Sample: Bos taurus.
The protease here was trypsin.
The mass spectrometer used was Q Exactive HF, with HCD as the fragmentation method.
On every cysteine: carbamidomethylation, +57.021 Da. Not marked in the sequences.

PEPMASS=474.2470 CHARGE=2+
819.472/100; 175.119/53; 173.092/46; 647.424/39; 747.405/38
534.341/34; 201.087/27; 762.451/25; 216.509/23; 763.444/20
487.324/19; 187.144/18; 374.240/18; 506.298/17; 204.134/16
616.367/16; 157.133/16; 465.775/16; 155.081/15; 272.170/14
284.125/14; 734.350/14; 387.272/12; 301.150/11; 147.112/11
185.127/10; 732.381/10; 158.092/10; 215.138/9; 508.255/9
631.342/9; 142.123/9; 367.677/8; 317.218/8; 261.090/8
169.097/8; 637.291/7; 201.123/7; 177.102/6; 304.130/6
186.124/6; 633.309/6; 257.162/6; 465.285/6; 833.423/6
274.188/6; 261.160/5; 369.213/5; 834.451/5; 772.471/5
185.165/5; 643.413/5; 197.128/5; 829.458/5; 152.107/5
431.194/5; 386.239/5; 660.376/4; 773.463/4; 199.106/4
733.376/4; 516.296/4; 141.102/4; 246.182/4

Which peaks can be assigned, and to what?
147.112: y1
173.092: a2
201.087: b2
204.134: y2
304.130: a3
317.218: y3
374.240: y4
431.194: int(MELG)
487.324: y5
616.367: y6
747.405: y7

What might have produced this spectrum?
{"AEMELGLGK": 0.99}
Probably mixed in: KGDIFLVR, 2+, precursor 474.29. Ions: y1 175.119, b2 186.124, y2 274.188, b3 301.150, y3 387.272, y4 534.341, y5 647.424, y6 762.451, y7 819.472